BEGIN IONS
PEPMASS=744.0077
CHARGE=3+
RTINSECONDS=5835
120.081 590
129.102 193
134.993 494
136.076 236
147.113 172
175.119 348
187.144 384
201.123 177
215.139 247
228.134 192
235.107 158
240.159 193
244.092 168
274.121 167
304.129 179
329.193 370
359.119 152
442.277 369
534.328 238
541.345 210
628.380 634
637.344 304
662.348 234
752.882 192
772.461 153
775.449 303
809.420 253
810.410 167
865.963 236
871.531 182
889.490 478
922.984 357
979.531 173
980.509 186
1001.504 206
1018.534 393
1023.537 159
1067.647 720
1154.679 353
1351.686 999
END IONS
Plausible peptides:
1. SSFSTVNENDMENFSVLGPR | 90%
Formula: C94H144N26O35S | Calculated mass: 2229.0008 Da | Precursor mass error: +0.2 ppm | Matched intensity: 36% | Cleavages seen: 8 of 19 | Source protein: Cell division control protein 25 (CDC25, P04821) | Residues: 608-627 | Neutral mass: 2229.001 Da | Residues the ladder does not order: S1-M11, G18-P19
Explained peaks: 120.081 imm(F), 175.119 y1+, 304.129 b3-H2O+, 329.193 y3+, 359.119 internal END, 442.277 y4+, 541.345 y5+, 628.380 y6+, 775.449 y7+, 889.490 y8+, 1001.504 y9-NH3+, 1018.534 y9+

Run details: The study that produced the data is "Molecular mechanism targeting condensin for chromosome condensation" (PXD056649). This one is from Saccharomyces cerevisiae. Conditions of this sample: material: recombinant full-length Sgo1 with condensin holo-complex; treatment: BS3 crosslinking; extract: gel band, GluC then trypsin digest. Digested with trypsin. Note that the instrument was Orbitrap Fusion Lumos.